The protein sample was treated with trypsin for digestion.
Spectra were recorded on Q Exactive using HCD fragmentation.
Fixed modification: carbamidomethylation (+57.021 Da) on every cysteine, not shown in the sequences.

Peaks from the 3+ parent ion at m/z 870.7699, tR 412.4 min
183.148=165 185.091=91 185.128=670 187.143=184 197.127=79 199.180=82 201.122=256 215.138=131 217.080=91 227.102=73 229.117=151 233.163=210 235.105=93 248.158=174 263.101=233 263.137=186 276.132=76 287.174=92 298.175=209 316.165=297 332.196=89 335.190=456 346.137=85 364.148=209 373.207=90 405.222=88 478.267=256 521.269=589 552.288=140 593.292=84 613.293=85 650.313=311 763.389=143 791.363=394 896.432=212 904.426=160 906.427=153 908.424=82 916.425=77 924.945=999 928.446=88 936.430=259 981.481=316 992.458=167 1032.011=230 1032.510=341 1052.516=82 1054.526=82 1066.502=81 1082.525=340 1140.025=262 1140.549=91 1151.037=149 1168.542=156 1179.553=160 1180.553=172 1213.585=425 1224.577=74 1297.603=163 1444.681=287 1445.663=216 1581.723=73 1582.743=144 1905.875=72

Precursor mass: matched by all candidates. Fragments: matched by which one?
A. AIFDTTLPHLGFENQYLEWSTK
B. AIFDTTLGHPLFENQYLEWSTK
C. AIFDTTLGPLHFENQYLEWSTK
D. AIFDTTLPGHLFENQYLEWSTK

(C)
b and y ions matched to peaks: 16 for A, 17 for B, 19 for C and 16 for D.

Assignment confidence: 0.99
Peak annotations:
  185.128 b2
  187.143 int TL-CO
  197.127 int TL-H2O
  215.138 int TL
  217.080 int DT
  235.105 int FD-CO
  248.158 y2
  263.101 int FD
  332.196 b3
  335.190 y3
  346.137 int FDT-H2O
  364.148 int FDT
  373.207 int TTLG
  405.222 int GPLH
  521.269 y4
  650.313 y5
  763.389 y6
  791.363 y12^2+
  896.432 y14^2+
  916.425 y15-NH3^2+
  924.945 y15^2+
  981.481 y16^2+
  1032.011 y17^2+
  1032.510 y17^2+ M+1
  1054.526 y8
  1082.525 y18^2+
  1140.025 y19^2+
  1168.542 y9
  1213.585 y20^2+
  1297.603 y10
  1444.681 y11
  1581.723 y12